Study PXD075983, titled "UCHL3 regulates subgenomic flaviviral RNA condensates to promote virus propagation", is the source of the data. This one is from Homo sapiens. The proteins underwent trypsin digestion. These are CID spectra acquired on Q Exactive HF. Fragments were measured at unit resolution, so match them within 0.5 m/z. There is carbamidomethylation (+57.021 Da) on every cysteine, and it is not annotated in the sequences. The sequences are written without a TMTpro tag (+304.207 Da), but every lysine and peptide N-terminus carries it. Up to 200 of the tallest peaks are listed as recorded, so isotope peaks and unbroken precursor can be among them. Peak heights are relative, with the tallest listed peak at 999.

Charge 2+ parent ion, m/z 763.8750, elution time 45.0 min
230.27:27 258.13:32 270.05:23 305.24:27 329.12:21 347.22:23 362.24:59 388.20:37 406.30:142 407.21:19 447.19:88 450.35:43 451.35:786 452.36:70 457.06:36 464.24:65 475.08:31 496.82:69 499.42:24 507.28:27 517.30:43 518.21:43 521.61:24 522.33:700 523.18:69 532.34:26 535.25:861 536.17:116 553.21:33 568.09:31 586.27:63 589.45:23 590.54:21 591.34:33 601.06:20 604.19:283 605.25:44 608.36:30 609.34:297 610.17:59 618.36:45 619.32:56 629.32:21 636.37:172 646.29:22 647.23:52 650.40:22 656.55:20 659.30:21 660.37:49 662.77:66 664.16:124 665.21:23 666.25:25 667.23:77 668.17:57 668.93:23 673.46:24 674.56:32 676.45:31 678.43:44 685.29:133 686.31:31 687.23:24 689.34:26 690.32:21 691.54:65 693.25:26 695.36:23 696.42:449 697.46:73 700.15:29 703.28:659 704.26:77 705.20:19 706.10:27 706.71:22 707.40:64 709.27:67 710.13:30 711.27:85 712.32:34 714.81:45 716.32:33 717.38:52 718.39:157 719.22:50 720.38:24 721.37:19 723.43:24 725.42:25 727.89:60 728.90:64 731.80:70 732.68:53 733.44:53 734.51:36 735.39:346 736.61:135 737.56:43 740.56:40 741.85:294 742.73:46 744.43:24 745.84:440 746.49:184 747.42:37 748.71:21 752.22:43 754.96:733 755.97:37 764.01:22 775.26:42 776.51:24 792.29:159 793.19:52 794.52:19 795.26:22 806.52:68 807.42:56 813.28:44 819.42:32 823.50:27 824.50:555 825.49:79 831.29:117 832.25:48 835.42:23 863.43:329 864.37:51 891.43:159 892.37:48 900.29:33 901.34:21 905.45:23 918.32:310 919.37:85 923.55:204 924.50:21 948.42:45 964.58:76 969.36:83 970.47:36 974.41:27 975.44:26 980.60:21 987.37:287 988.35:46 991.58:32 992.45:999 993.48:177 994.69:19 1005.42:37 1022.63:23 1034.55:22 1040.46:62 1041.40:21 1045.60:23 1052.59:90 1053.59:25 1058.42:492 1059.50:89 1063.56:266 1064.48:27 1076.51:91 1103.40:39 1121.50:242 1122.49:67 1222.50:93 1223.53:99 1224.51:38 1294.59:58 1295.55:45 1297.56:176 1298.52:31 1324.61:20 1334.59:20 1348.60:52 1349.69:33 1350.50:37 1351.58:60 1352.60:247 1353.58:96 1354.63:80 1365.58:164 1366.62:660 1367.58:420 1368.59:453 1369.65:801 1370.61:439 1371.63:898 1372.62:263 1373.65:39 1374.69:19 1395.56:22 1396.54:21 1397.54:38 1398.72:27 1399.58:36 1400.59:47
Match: TETVQEACER
Confidence in the match: almost certain
Precursor mass error: -0.8 ppm | Explained intensity: 28% | Bond coverage: 8 of 9 | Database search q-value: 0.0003 | Precursor neutral mass: 1525.735 Da | Order taken from the database: E6-A7
Fragment matches: 406.30 (b1), 407.21 (b1 iso1), 447.19 (y3-NH3), 464.24 (y3), 507.28 (a2), 517.30 (b2-H2O), 535.25 (y4 or b2), 608.36 (a3), 618.36 (b3-H2O), 636.37 (b3), 647.23 (y5-NH3), 664.16 (y5), 665.21 (y5 iso1), 707.40 (a4), 717.38 (b4-H2O), 718.39 (b4-NH3), 719.22 (b4-NH3 iso1), 735.39 (b4), 754.96 (parent-H2O^2), 775.26 (y6-NH3), 792.29 (y6), 793.19 (y6 iso1), 863.43 (b5), 864.37 (b5 iso1), 891.43 (y7), 892.37 (y7 iso1), 992.45 (y8), 993.48 (y8 iso1), 1063.56 (b7), 1064.48 (b7 iso1), 1121.50 (y9), 1122.49 (y9 iso1), 1223.53 (b8), 1224.51 (b8 iso1), 1334.59 (b9-H2O), 1352.60 (b9), 1353.58 (b9 iso1)